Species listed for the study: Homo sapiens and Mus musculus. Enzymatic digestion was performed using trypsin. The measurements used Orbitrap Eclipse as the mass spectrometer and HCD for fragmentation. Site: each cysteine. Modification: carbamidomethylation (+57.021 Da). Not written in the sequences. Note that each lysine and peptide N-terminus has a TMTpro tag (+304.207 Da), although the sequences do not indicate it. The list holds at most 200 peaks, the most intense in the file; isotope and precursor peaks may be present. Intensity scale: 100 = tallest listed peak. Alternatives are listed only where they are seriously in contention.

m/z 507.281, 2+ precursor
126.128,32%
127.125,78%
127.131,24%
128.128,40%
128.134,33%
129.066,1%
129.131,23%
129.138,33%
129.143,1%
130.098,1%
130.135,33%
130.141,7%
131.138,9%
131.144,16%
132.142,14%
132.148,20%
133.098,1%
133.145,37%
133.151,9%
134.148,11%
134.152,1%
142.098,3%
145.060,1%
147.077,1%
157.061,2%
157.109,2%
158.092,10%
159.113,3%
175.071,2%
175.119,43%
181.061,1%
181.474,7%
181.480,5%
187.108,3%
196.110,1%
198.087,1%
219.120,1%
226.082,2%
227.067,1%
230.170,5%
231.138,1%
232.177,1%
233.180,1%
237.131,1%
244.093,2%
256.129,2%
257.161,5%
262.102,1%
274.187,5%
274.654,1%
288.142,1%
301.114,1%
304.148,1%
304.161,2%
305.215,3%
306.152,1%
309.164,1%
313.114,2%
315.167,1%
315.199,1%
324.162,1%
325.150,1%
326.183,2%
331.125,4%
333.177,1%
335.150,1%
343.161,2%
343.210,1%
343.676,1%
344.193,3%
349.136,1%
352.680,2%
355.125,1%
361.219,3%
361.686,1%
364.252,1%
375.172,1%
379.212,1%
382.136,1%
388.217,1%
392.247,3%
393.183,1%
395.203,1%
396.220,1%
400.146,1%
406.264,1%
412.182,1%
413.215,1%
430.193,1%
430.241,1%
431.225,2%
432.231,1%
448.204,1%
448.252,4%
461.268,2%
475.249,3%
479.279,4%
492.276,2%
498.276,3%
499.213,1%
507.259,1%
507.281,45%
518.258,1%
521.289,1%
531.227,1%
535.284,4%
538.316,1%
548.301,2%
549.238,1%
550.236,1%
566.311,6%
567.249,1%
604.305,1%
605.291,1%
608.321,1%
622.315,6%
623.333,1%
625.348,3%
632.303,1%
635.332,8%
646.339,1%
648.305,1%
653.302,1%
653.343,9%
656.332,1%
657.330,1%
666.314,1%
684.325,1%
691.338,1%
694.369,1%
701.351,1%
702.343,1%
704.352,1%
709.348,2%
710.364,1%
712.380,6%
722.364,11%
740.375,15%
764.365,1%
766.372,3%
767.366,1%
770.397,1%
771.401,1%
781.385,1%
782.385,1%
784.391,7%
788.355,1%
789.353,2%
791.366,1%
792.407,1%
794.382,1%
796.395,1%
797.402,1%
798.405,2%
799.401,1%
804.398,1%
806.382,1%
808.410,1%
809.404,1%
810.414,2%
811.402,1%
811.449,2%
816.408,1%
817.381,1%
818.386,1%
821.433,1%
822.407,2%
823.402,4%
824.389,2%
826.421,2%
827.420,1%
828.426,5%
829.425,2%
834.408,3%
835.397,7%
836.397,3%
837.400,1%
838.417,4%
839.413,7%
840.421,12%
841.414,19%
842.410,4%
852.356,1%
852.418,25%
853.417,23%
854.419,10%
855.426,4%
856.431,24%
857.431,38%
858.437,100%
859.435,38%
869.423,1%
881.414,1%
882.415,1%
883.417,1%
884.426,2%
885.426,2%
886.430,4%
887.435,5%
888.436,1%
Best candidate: SSSSSVR
Match probability: 0.99
Modifications: only the fixed ones
Molecular formula: C34[13C]7H73N11[15N]2O16
Calculated mass: 1012.5474 Da
Intensity explained: 56%
Bond coverage: 6 of 6
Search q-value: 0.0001
Assignments: reporter (127.125) | parent^2+ (507.281) | y1 (175.119) | reporter (128.128) | reporter (133.145) | reporter (128.134) | reporter (129.138) | reporter (130.135) | reporter (126.128) | reporter (127.131) | reporter (129.131) | reporter (132.148) | reporter (131.144) | b5 (740.375) | reporter (132.142) | reporter (134.148) | b5-H2O (722.364) | y1-NH3 (158.092) | reporter (131.138) | b4 (653.343) | reporter (133.151) | b4-H2O (635.332) | reporter (130.141) | a5 (712.380) | y6 (622.315) | b3 (566.311) | y2-NH3 (257.161) | y2 (274.187) | y5 (535.284) | b2 (479.279) | y4 (448.252) | y3-NH3 (344.193) | parent-H2O^2+ (498.276) | a4 (625.348) | y3 (361.219) | b1 (392.247) | intact tag (305.215) | int(SSS-H2O) (244.093) | b3-H2O (548.301) | y4-NH3 (431.225) | b2-H2O (461.268) | y1-H2O (157.109) | a3 (538.316) | y6-NH3 (605.291) | y4-NH3 isotope (432.231) | y6-H2O (604.305) | int(SSSS) (349.136) | y3-H2O (343.210) | reporter (134.152) | y5-NH3 (518.258) | b6-H2O (821.433) | y4-H2O (430.241) | a1 (364.252) | reporter (129.143) | int(SSS) (262.102)